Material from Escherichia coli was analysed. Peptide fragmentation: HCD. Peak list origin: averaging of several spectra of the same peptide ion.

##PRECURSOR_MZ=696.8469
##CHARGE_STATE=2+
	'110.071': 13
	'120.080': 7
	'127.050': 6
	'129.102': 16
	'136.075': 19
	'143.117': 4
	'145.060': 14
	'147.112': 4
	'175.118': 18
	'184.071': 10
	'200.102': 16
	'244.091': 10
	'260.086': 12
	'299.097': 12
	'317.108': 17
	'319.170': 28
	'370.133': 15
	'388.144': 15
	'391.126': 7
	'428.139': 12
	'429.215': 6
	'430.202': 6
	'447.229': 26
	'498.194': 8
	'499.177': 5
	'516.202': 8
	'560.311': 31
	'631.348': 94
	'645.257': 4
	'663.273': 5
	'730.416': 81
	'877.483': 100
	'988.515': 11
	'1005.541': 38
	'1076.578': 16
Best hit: GSGDAQFVALQGSR
Match probability: 0.99
Next best: -
Mods: none
Theoretical neutral mass: 1391.6793 Da
Matched intensity: 89%
Bonds covered: 10 of 13
Protein match: Multifunctional conjugation protein TraI (traI, P14565)
Protein positions: 1565-1578
Organism: Escherichia coli
Order taken from the database: G1-S2, G3-D4, G12-S13
Fragment assignments: 120.08 -> Imm-F; 127.05 -> b2-H2O; 145.06 -> b2; 175.12 -> y1; 184.07 -> b3-H2O; 200.10 -> internal AQ; 244.09 -> internal GDA; 260.09 -> internal SGD; 299.10 -> b4-H2O; 317.11 -> b4; 319.17 -> y3; 370.13 -> b5-H2O; 388.14 -> b5; 429.22 -> y4-H2O; 430.20 -> y4-NH3; 447.23 -> y4; 498.19 -> b6-H2O; 499.18 -> b6-NH3; 516.20 -> b6; 560.31 -> y5; 631.35 -> y6; 645.26 -> b7-H2O; 663.27 -> b7; 730.42 -> y7; 877.48 -> y8; 988.52 -> y9-NH3; 1005.54 -> y9; 1076.58 -> y10